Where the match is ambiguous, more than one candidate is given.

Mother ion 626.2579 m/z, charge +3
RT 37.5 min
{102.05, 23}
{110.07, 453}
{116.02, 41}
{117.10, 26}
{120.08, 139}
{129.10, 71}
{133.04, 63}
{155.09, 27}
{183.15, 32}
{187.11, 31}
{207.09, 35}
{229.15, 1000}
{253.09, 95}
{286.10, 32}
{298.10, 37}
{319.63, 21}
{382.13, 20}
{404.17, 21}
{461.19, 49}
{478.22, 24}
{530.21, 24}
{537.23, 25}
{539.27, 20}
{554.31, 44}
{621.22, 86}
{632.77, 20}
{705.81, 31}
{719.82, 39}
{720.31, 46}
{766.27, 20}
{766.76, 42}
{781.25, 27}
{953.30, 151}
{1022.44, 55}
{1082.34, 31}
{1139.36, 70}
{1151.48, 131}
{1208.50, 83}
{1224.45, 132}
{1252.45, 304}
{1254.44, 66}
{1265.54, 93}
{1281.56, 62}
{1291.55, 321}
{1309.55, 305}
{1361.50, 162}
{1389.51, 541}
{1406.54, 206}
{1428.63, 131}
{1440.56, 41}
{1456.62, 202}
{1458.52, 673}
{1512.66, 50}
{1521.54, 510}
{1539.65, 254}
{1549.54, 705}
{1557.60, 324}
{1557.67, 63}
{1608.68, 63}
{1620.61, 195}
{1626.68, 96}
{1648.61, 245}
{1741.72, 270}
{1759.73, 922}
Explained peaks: imm E 102.05; imm H 110.07; imm C(cam) 133.04; y2 229.15; b3 404.17; b4 461.19; b5 621.22; b13-H2O 2+ 766.27; b13-NH3 2+ 766.76; b6 781.25; b8 953.30; b9 1082.34; b10 1139.36; a11 1224.45; b11 1252.45; b12 1389.51; a13 1521.54; b13 1549.54; a14 1620.61; b14 1648.61
Best candidate: RC[Carbamidomethyl]SGC[Carbamidomethyl]C[Carbamidomethyl]GDEGLHC[Carbamidomethyl]VPI, very strong
Precursor error: +1.8 ppm
Bond coverage: 11 of 15
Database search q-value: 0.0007
Measured neutral mass: 1875.752 Da
Residues the ladder does not order: R1-S3, G7-D8, P15-I16

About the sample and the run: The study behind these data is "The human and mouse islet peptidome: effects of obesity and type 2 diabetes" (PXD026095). The study's record names Homo sapiens and Mus musculus. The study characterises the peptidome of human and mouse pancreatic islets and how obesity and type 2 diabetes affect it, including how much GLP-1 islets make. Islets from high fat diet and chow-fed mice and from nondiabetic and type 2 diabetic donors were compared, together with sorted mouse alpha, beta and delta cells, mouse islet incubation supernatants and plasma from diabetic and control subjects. The peptides went into the measurement without being digested by a protease. The spectra were recorded on Q Exactive.